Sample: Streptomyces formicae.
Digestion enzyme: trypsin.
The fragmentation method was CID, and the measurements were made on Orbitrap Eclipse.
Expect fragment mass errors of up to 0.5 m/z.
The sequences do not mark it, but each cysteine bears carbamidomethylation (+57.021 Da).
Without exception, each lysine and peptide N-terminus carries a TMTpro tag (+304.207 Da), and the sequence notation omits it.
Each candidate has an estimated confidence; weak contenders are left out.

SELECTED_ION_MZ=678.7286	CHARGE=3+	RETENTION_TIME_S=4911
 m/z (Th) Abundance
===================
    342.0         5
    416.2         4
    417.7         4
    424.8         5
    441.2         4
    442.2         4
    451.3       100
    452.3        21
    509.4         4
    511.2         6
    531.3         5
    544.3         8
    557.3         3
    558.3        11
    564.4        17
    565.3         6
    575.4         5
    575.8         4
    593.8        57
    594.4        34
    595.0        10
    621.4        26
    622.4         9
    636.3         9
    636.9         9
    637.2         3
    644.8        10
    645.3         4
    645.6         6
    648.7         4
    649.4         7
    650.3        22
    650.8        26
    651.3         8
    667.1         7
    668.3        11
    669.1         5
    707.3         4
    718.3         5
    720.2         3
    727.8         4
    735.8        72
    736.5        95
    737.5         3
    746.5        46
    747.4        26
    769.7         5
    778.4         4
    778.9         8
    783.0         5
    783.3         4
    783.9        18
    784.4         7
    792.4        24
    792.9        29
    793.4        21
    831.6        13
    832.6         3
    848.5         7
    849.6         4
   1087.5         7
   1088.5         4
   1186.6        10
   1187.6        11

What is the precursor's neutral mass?
From (m/z − 1.00728) × 3 we get 2033.164 Da.

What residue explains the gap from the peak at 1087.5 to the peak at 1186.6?
Between the peaks lies a gap of 99.1, matching valine (V), for which the residue mass is 99.1.

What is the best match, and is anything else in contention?
EAQIPDEVINGLK, firm

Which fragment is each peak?
y1 451.3 | y2 564.4 | y3 621.4 | y5 848.5 | y5^2+ 424.8 | y9^2+ 644.8 | b4 746.5 | b7 1087.5 | b7^2+ 544.3 | b8 1186.6 | b8^2+ 593.8 | b9^2+ 650.8 | b11^2+ 735.8 | y5-NH3 831.6 | y9-NH3^2+ or y9-H2O^2+ 636.3 | b12-H2O^2+ or b12-NH3^2+ 783.9 | y1 13C 452.3 | y2 13C 565.3 | y3 13C 622.4 | b4 13C 747.4 | y5-NH3 13C 832.6 | y5 13C 849.6 | b7 13C 1088.5